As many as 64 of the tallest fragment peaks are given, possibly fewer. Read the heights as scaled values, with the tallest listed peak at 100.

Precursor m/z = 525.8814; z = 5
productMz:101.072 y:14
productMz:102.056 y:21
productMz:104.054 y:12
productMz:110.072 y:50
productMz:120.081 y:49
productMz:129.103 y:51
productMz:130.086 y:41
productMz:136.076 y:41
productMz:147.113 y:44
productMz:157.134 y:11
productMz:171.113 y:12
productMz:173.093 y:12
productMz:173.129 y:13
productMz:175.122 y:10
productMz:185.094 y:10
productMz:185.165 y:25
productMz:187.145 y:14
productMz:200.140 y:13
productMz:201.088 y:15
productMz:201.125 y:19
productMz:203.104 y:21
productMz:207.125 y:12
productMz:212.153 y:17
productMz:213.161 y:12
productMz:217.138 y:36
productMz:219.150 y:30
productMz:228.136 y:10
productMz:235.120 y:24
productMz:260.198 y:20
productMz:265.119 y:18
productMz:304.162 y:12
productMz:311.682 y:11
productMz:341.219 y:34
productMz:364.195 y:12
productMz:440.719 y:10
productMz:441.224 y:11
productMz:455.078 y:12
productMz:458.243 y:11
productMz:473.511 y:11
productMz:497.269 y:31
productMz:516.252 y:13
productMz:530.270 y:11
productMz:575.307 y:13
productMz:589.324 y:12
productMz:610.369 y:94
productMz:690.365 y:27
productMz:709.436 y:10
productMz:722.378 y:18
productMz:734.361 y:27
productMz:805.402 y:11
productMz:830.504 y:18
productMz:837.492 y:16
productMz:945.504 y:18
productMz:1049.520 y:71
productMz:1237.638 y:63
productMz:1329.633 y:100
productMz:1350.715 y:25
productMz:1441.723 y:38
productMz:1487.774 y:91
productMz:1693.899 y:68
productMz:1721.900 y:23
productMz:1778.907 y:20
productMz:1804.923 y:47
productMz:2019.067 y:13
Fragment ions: imm E at 102.06 | imm H at 110.07 | imm F at 120.08 | y1-H2O at 129.10 | y1-NH3 at 130.09 | imm Y at 136.08 | y1 at 147.11 | y2 at 260.20 | y5 at 589.32 | y6 at 690.37 | b10 at 1237.64 | b11 at 1350.72 | b12 at 1487.77 | a14 at 1693.90 | b14 at 1721.90 | b15-H2O at 1804.92 | b17-H2O at 2019.07
Shortlist:
1. RIREFGVYSELHPHTLTAEEIK: 90%
Modified residues: none
Monoisotopic mass: 2624.3711 Da
Bonds covered: 8 of 21
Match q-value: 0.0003
Species: Bacillus subtilis
Neutral mass: 2624.371 Da

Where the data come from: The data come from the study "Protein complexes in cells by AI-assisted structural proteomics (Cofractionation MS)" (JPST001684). Origin (species): Bacillus subtilis subsp. subtilis str. 168. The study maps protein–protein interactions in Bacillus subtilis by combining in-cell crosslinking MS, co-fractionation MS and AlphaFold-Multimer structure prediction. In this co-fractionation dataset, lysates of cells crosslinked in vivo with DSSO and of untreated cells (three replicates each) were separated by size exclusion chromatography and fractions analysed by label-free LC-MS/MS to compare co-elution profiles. Conditions of this sample: strain: 168. The peptides come from proteins digested with trypsin. Instrument = Q Exactive.